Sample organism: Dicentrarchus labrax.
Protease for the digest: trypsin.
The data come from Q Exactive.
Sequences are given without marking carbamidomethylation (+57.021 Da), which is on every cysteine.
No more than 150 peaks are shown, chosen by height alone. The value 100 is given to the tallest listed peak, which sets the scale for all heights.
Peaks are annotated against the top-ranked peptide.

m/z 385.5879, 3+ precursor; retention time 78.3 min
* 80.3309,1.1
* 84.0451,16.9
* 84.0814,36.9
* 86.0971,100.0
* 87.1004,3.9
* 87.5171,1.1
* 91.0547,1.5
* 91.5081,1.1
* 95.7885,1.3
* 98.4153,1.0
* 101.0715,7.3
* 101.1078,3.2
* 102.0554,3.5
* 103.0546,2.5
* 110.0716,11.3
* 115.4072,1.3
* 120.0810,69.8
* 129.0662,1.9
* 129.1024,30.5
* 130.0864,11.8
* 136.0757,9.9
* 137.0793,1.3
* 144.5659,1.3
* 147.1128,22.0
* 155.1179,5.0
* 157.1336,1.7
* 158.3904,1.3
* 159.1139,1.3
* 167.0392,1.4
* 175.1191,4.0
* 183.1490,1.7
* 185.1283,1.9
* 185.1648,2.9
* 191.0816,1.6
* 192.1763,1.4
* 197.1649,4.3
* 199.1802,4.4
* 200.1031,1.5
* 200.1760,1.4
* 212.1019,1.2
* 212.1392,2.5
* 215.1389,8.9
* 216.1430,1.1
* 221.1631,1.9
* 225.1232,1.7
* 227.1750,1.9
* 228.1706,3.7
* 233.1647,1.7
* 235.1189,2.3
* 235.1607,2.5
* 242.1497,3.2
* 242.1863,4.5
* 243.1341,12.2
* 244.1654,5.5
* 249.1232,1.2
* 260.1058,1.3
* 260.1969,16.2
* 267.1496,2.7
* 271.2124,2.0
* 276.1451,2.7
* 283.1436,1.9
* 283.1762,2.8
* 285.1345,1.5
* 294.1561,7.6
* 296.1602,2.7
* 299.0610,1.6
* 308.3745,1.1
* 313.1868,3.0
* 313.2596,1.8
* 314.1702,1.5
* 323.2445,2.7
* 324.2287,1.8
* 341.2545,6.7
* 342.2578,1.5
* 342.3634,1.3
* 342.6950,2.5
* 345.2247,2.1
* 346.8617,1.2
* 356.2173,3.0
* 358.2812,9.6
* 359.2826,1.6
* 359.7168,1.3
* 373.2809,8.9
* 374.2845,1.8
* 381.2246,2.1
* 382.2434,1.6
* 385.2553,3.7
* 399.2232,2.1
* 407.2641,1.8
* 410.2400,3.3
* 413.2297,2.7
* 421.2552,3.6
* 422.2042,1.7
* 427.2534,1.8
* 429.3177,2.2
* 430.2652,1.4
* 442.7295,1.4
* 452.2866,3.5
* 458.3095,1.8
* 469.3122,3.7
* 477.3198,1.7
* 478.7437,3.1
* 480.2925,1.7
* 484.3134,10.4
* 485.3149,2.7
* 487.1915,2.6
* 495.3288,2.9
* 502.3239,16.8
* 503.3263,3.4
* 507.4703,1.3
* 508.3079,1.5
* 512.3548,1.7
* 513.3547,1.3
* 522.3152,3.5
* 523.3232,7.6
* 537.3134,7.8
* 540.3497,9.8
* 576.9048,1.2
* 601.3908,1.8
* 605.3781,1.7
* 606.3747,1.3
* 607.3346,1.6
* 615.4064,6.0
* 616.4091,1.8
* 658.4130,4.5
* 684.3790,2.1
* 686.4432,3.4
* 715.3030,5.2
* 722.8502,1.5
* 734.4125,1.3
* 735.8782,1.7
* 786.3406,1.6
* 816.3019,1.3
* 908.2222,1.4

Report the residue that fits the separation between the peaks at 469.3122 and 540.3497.
A difference of 71.0375 is observed; it matches alanine (A), residue mass 71.0371.

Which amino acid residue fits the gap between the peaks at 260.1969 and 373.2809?
gap=113.0840; residue=leucine or isoleucine (L/I); residue mass=113.0841

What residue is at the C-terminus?
That is lysine (K).

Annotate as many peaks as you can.
86.0971 imm L/I, 84.0814 imm K-NH3, 129.1024 y1-H2O, 147.1128 y1, 84.0451 imm E-H2O, 502.3239 y4, 260.1969 y2, 130.0864 y1-NH3, 484.3134 y4-H2O, 540.3497 b5, 373.2809 y3, 523.3232 b5-NH3, 101.0715 imm Q, 341.2545 b3, 615.4064 y5, 242.1863 y2-H2O, 87.1004 imm L/I isotope, 469.3122 b4, 228.1706 b2, 102.0554 imm E, 452.2866 b4-NH3, 686.4432 y6, 503.3263 y4 isotope, 101.1078 a1, 356.2173 int(LEL), 313.1868 int(LQA), 485.3149 y4-H2O isotope, 323.2445 b3-H2O, 296.1602 int(ALE-H2O), 235.1607 b4++, 374.2845 y3 isotope, 616.4091 y5 isotope, 427.2534 int(ALEL), 324.2287 b3-NH3, 313.2596 a3, 512.3548 a5, 342.2578 b3 isotope, 314.1702 int(ALE), 200.1760 a2

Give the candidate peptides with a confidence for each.
KVLQALELLK, probability 99%

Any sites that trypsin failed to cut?
The number of missed sites is 1: after K1.

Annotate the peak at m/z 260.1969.
m/z 260.1969 is due to y2, that is, the last 2 residues (LK), charge 1+.

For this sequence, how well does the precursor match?
The theoretical m/z is 385.5884, which gives an error of -1.4 ppm.